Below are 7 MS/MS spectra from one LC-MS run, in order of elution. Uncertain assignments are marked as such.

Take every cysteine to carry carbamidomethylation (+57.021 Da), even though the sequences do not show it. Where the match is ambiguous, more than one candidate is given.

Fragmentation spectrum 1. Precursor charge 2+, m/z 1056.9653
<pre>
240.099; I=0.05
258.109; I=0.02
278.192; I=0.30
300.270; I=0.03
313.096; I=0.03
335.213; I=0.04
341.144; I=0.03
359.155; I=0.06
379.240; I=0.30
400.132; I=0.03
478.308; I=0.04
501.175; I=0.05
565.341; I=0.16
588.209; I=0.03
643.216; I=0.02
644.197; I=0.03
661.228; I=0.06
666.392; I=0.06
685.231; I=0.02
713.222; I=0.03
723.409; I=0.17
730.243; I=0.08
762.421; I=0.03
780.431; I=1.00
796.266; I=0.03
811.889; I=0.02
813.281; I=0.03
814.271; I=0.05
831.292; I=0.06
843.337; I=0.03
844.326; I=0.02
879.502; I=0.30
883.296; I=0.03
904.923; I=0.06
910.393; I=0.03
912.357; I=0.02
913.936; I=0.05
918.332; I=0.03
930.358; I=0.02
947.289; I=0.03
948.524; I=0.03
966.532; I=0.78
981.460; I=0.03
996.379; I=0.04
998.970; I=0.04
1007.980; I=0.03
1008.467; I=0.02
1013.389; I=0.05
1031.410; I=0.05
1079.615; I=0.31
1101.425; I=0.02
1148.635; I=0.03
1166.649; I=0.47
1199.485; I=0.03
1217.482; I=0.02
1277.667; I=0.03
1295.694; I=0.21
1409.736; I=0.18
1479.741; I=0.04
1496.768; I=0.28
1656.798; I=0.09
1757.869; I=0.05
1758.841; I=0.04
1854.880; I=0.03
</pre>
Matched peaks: y2 278.192, y3 379.240, y4 478.308, y5 565.341, y6 666.392, y7 723.409, y8 780.431, y9 879.502, y10 966.532, y11 1079.615, y12 1166.649, y13 1295.694, y14 1409.736, y15 1496.768, y16 1656.798, b8 947.289, y8-H2O 762.421, y10-H2O 948.524, y12-H2O 1148.635, y15-NH3 1479.741, y18-H3PO4++ 913.936, b3-H3PO4 258.109, b4-H3PO4 359.155, precursor-H3PO4++ 1007.980
Sequence: TSS[+79.9663]TCSNESLSVGGTSVTPR[+6.0201]
Reliability: 70%
Could also be: TS[+79.9663]STCSNESLSVGGTSVTPR[+6.0201], probability 15%; TSST[+79.9663]CSNESLSVGGTSVTPR[+6.0201], probability 10%
The site of the modification is ambiguous.
Protein's organism: Homo sapiens
Precursor neutral mass: 2111.916 Da

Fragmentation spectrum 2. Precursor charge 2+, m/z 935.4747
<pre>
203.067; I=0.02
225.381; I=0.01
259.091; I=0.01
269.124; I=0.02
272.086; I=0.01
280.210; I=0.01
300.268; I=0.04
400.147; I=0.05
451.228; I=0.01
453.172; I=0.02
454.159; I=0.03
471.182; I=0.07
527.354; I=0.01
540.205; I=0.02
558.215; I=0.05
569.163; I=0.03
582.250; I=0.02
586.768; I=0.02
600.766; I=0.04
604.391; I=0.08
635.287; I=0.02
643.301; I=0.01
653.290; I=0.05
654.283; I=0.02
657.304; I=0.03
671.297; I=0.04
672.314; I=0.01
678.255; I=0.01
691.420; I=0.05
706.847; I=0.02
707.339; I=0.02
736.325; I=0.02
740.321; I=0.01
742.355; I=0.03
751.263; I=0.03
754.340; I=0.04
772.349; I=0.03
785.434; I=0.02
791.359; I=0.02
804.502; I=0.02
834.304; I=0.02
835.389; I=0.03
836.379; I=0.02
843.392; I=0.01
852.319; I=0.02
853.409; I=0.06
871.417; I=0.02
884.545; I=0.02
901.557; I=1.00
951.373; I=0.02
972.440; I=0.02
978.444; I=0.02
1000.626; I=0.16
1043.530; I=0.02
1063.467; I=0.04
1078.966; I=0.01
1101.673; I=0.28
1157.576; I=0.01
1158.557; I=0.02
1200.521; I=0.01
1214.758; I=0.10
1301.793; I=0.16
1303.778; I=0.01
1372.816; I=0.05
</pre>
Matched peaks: y2 280.210, y5 604.391, y6 691.420, y7 804.502, y8 901.557, y9 1000.626, y10 1101.673, y11 1214.758, y12 1301.793, y13 1372.816, b2 203.067, b5 569.163, y8-NH3 884.545, b3-H3PO4 272.086, b4-H3PO4 400.147, b5-H3PO4 471.182, b6-H3PO4 558.215, b7-H3PO4 671.297, b7-H2O 751.263, b8-H3PO4 772.349, b8-H2O 852.319, b9-H3PO4 871.417, b9-H2O 951.373
Sequence: SDS[+79.9663]QASLTVPLSPQVVR[+6.0201]
Reliability: 85%
Could also be: S[+79.9663]DSQASLTVPLSPQVVR[+6.0201], probability 10%
The site of the modification is ambiguous.
Cleavages seen: 11 of 16
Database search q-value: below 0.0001
Protein's organism: Homo sapiens
Precursor neutral mass: 1868.935 Da

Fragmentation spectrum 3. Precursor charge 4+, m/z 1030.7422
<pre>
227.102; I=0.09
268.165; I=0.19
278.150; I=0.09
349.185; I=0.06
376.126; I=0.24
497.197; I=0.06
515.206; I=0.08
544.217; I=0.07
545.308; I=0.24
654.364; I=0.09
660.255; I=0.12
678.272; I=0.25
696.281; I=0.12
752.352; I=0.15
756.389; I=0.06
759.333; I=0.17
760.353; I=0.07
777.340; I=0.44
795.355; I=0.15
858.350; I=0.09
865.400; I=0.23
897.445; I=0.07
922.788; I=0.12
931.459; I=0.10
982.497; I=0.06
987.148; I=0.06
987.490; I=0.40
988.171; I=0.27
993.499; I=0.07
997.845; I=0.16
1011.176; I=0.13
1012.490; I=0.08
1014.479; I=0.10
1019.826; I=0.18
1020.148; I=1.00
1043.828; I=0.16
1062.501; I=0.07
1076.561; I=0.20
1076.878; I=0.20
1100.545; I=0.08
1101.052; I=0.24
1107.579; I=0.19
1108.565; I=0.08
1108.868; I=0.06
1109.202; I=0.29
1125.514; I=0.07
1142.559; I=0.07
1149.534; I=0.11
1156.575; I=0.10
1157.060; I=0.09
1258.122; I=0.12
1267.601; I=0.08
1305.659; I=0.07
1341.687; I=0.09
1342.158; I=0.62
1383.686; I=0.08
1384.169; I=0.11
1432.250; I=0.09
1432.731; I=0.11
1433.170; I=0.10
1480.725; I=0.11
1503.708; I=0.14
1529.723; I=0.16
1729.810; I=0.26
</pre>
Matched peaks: y6 654.364, y8 897.445, y10 1149.534, y13 1503.708, y13++ 752.352, y15 1729.810, y15++ 865.400, y16++ 931.459, y19++ 1101.052, y21++ 1258.122, y23++ 1342.158, y26++ 1529.723, y26+++ 1020.148, y27+++ 1043.828, y29+++ 1109.202, b7 696.281, b8 795.355, b11 1062.501, y20-NH3++ 1156.575, y24-H3PO4++ 1383.686, y26-H3PO4++ 1480.725, b6-H2O 515.206, b7-H2O 678.272, b8-H2O 777.340, b26-H2O++ 1384.169, PE internal 227.102, PVA internal 268.165, PPT[+79.9663] internal 376.126, PPT[+79.9663]PA internal 544.217
Sequence: GSESATYVPVAPPT[+79.9663]PAWQPEIK[+4.0251]PEPAWHDQDETSSVK[+4.0251]
Reliability: 90%
Cleavages seen: 13 of 36
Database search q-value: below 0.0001
Protein's organism: Homo sapiens
Precursor neutral mass: 4118.940 Da

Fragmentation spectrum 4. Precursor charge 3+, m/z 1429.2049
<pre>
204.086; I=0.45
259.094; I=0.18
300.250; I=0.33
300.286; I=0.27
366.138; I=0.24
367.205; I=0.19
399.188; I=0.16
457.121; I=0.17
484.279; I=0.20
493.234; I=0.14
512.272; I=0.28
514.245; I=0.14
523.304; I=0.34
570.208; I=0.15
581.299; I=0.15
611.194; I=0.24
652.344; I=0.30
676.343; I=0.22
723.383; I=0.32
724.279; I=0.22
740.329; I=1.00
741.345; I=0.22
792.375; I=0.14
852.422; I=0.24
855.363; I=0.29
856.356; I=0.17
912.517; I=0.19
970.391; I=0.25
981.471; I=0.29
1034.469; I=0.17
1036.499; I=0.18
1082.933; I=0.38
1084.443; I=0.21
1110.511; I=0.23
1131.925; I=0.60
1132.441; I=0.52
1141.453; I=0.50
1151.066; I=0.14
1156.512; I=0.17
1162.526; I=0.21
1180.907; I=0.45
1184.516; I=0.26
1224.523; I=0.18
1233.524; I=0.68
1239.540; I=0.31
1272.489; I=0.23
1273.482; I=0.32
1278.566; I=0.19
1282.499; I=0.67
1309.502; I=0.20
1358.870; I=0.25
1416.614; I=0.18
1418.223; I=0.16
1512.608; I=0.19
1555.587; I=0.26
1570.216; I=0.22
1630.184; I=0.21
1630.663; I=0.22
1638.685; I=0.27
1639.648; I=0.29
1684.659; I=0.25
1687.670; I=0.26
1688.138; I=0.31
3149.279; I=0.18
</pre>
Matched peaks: y3 367.205, y4 514.245, y6 740.329, y7 855.363, y8 970.391, y9 1084.443, y10 1141.453, y11 1272.489, b2 259.094, y14-H3PO4 1555.587, y15-H3PO4 1684.659, y11 13C 1273.482
Sequence: EEDGS[+79.9663]EIEADDK[+4.0251]EDLEDLEEEEVS[+79.9663]DMGNDDPEM[+15.9949]GER[+6.0201]
Reliability: 90%
Cleavages seen: 9 of 35
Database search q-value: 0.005
Protein's organism: Homo sapiens
Precursor neutral mass: 4284.593 Da

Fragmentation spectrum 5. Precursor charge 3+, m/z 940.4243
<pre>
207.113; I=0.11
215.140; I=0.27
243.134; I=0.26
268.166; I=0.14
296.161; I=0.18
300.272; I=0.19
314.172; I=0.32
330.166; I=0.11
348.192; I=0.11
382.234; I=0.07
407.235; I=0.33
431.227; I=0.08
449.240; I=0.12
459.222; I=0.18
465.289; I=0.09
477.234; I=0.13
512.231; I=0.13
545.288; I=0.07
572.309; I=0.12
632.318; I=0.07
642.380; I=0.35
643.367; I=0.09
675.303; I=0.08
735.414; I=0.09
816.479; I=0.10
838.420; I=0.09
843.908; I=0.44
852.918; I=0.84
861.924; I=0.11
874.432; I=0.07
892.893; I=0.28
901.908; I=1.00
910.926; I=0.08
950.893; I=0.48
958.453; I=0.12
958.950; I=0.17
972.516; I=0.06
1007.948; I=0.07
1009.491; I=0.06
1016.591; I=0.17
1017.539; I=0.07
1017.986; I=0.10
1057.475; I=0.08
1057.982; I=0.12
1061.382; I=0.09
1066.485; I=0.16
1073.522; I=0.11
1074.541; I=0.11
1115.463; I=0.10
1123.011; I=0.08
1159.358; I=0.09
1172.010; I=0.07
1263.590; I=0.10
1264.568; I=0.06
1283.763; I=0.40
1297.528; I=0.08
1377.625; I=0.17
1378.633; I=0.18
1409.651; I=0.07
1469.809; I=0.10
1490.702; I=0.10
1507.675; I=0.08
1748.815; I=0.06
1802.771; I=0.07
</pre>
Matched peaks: y3 407.235, y9 1159.358, y16++ 950.893, y19++ 1115.463, y20++ 1172.010, b2 243.134, b3 314.172, b4 477.234, y9-H3PO4 1061.382, y11-H3PO4 1297.528, y13-H3PO4 1507.675, y16-H3PO4 1802.771, y16-H3PO4++ 901.908, y17-H3PO4++ 958.453, y19-H3PO4++ 1066.485, y20-H3PO4++ 1123.011, b3-H2O 296.161, b4-H2O 459.222, b5-H2O 572.309, b20-H3PO4++ 1074.541, a2 215.140, a4 449.240, LSE internal 330.166, LAY internal 348.192, y17-H3PO4++ 13C 958.950
Sequence: ELAYLSELPPTPLHVS[+79.9663]EDSSS[+79.9663]PER[+6.0201]
Reliability: 35%
Could also be: ELAYLSELPPTPLHVSEDS[+79.9663]SS[+79.9663]PER[+6.0201], probability 15%; ELAYLSELPPTPLHVS[+79.9663]EDS[+79.9663]SSPER[+6.0201], probability 15%; ELAYLSELPPTPLHVS[+79.9663]EDSS[+79.9663]SPER[+6.0201], probability 15%; anything else, probability 20%
The site of the modification is ambiguous.
Precursor neutral mass: 2818.251 Da

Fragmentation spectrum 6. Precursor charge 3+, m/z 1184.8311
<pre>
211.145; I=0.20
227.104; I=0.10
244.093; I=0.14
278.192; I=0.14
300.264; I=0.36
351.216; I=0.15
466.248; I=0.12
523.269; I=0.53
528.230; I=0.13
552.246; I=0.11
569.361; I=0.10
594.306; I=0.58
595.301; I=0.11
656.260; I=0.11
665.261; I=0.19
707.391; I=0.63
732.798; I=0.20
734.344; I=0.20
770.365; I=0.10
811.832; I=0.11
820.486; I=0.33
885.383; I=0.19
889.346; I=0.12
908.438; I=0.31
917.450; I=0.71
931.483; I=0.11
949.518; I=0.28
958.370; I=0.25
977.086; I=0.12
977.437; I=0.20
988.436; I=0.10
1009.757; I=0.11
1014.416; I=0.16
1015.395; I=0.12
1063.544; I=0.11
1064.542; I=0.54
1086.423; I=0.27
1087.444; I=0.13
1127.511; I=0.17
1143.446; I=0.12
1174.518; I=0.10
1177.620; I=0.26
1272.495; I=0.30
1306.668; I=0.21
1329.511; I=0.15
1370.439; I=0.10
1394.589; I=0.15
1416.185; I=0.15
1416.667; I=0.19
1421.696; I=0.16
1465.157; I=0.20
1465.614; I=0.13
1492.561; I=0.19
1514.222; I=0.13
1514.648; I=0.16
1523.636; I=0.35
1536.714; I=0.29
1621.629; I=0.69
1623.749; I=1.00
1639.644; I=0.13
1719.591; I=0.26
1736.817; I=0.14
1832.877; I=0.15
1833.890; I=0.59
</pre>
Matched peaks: y3 351.216, y4 466.248, y5 523.269, y6 594.306, y7 707.391, y8 820.486, y9 949.518, y10 1064.542, y11 1177.620, y12 1306.668, y13 1421.696, y14 1536.714, y15 1623.749, y16 1736.817, y17 1833.890, y17++ 917.450, b5 552.246, b8 889.346, b13 1370.439, b16 1719.591, y17-H2O++ 908.438, b7-H3PO4 734.344, b9-H3PO4 958.370, b10-H3PO4 1015.395, b11-H3PO4 1086.423, b12-H3PO4 1143.446, b13-H3PO4 1272.495, b14-H3PO4 1329.511, b14-H3PO4++ 665.261, b15-H3PO4 1492.561, b16-H3PO4 1621.629, PI internal 211.145, EP internal 227.104, GEG internal 244.093, PISDD internal 528.230
Sequence: LDDAHS[+79.9663]LGS[+79.9663]GAGEGYEPISDDELDEILAGDAEK[+4.0251]
Reliability: 99%
Cleavages seen: 18 of 32
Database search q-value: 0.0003
Protein's organism: Homo sapiens
Precursor neutral mass: 3551.471 Da

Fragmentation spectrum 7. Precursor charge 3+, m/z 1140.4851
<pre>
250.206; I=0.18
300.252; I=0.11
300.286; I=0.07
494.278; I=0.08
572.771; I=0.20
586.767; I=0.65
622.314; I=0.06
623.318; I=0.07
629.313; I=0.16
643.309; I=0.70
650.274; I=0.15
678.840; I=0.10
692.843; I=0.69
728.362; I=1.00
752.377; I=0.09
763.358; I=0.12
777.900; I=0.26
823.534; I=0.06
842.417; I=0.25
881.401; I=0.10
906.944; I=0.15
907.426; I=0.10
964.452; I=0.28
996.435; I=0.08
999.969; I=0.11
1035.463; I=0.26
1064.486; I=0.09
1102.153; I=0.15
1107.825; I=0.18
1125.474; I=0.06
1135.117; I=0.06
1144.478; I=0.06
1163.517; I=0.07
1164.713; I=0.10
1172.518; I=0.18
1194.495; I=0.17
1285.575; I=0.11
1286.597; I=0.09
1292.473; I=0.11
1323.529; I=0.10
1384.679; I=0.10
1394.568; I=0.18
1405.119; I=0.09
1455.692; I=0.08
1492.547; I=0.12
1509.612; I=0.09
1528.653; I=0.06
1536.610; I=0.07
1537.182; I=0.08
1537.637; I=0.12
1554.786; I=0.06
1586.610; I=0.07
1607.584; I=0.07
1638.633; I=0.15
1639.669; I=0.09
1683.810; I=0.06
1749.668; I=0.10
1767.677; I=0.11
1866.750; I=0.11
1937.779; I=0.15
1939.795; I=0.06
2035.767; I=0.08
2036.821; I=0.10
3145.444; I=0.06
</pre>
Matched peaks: y11 1125.474, y12 1292.473, y14 1492.547, y15 1607.584, b15 1554.786, b15++ 777.900, b16 1683.810, b16++ 842.417, b17++ 906.944, b18++ 964.452, b20++ 1064.486, b30++ 1586.610, y12-H3PO4 1194.495, y14-H3PO4 1394.568, y15-H3PO4 1509.612, y16-H3PO4 1638.633, y17-H3PO4 1767.677, b30-H3PO4++ 1537.637, precursor-H3PO4+++ 1107.825
Sequence: LPSQR[+6.0201]YLM[+15.9949]AGPGSSSEEDEAS[+79.9663]HS[+79.9663]GGSGDEAPK[+4.0251]
Reliability: 25%
Could also be: LPSQR[+6.0201]YLM[+15.9949]AGPGSSSEEDEASHS[+79.9663]GGS[+79.9663]GDEAPK[+4.0251], probability 15%; LPSQR[+6.0201]YLM[+15.9949]AGPGSSSEEDEAS[+79.9663]HSGGS[+79.9663]GDEAPK[+4.0251], probability 15%; anything else, probability 45%
The site of the modification is ambiguous.
Precursor neutral mass: 3418.433 Da

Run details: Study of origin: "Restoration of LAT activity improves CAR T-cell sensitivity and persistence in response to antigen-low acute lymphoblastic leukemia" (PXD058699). The sample originates from Homo sapiens. Experimental condition: strain: Jurkat (CD22BBz CAR clone) co-incubated with NALM6; material: cells; time: 15 min co-incubation; extract: phosphopeptides (TiO2 and Fe-NTA enrichment); fraction: high pH fraction 5. The proteins were cleaved with trypsin. Fragment spectra were generated by HCD and measured on Q Exactive HF-X.